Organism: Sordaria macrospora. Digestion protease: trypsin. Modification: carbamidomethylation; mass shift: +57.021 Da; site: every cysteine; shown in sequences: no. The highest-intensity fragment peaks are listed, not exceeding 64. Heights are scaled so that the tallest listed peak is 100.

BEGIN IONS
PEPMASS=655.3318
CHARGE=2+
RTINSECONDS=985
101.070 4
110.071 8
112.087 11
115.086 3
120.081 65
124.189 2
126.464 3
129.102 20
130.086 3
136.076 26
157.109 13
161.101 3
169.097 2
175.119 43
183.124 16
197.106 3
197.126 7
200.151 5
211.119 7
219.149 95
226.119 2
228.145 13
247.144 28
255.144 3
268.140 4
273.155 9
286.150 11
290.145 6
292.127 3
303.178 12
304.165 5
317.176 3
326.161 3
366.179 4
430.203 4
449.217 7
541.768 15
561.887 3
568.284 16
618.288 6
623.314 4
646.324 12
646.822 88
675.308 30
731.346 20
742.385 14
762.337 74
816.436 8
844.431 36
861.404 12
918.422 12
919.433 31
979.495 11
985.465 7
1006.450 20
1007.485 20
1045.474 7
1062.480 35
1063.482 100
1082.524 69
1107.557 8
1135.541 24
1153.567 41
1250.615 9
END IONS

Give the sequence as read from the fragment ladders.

The neutral mass is 1308.649 Da for the 2+ precursor at m/z 655.3318.

Start at 19.018 (water plus a proton) and follow the y series from the C-terminus:
y1 175.119: +156.101 = R
y2 303.178: +128.059 = Q
y ion 742.385: +439.207 = a gap of unknown composition
y ion 985.465: +243.080 = a gap, perhaps D + Q, or E + N
y ion 1082.524: +97.059 = P
y ion 1153.567: +71.043 = A
The last y ion falls 156.09 short of MH+, which corresponds to R

Take a proton (1.007) as the start and read the b series from the N-terminus:
b2 228.145: +227.138 = a gap, perhaps A + R, or L/I + N, or Q + V
b ion 568.284: +340.139 = a gap of unknown composition
b ion 731.346: +163.062 = Y
b ion 844.431: +113.085 = L/I
b ion 1007.485: +163.054 = Y
b ion 1135.541: +128.056 = Q
How far from the last b ion to MH+ minus water? 156.10 = R

Putting the steps together: RAP[243.080 Da]YLYQR. This is not a full sequence. Each L may be isoleucine.

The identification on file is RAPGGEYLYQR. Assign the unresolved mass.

243.080 = GGE (calculated 243.086)
Calculated mass 1308.657 Da; observed 1308.649 Da.

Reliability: 90%
Labelled peaks: imm Q at 101.070, imm R-NH3 at 112.087, imm Y at 136.076, y1-H2O at 157.109, int. AP at 169.097, y1 at 175.119, a2 at 200.151, b2-NH3 at 211.119, int. APG at 226.119, b2 at 228.145, y2-NH3 at 286.150, int. YQ at 292.127, y2 at 303.178, b7++ at 366.179, y3-NH3 at 449.217, y9++ at 541.768, b6 at 568.284, precursor-H2O++ at 646.324, precursor-NH3++ at 646.822, b7 at 731.346, y5 at 742.385, a8 at 816.436, b8 at 844.431, a9 at 979.495, y8 at 985.465, b9 at 1007.485, y9 at 1082.524, a10 at 1107.557, b10 at 1135.541, y10 at 1153.567
Likely co-fragmented peptide: FVGSGVSGGEEGAR (2+), giving b2 at 247.144, b3 at 304.165, y6 at 618.288, y7 at 675.308, y8 at 762.337, y9 at 861.404, y10 at 918.422, b11 at 1006.450, y12 at 1062.480